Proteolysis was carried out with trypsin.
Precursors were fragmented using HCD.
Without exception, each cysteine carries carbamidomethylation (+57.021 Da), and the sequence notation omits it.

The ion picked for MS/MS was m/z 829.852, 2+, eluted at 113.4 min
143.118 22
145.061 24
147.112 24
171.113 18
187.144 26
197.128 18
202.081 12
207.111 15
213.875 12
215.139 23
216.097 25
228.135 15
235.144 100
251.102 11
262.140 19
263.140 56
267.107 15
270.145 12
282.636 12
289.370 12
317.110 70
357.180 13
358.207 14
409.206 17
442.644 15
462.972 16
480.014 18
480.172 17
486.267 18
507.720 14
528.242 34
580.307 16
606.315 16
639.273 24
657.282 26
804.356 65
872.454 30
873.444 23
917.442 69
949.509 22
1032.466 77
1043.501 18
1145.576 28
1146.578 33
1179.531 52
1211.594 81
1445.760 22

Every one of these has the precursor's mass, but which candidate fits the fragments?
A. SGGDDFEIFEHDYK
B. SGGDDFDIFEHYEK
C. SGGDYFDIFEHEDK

C = SGGDYFDIFEHEDK. Number of matched b and y ions: 4 for A, 4 for B and 12 for C.

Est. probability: 0.99
Ions assigned:
ion	m/z
y_1	147.112
y_2	262.140
y_4	528.242
y_5	657.282
y_6	804.356
y_7	917.442
y_8	1032.466
y_9	1179.531
b_2	145.061
b_3	202.081
b_4	317.110
b_5	480.172
y_5-H2O	639.273